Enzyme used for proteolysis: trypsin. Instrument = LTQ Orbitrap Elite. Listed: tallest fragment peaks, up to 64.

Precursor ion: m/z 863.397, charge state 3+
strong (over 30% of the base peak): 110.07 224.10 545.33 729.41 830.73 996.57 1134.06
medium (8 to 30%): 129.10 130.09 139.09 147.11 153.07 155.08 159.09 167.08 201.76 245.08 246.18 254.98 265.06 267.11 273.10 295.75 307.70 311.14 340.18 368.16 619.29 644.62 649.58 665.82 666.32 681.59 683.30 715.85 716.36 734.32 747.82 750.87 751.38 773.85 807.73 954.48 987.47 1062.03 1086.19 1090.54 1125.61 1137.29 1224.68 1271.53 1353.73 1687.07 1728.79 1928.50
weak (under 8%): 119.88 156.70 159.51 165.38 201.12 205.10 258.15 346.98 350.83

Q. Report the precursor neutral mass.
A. The value is 2587.169 Da, the product of (m/z − 1.00728) and 3.

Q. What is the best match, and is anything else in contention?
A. S[Phospho]PGSGSQSSGWHEVEPGLPSPSTLK
ID confidence: 99%

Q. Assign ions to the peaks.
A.
mz,ion
110.07,H immonium
129.10,y1-H2O
130.09,y1-NH3
147.11,y1
155.08,int PG
159.09,W immonium
167.08,b2-H3PO4
224.10,b3-H3PO4
265.06,b2
267.11,int HE
311.14,b4-H3PO4
368.16,b5-H3PO4
545.33,y5
683.30,b14-H3PO4 2+
729.41,y7
747.82,b15-H3PO4 2+
807.73,y24 3+
830.73,parent-H3PO4 3+
954.48,y18 2+
996.57,y10
1062.03,y20 2+
1090.54,y21 2+
1125.61,y11
1134.06,y22 2+
1224.68,y12
1353.73,y13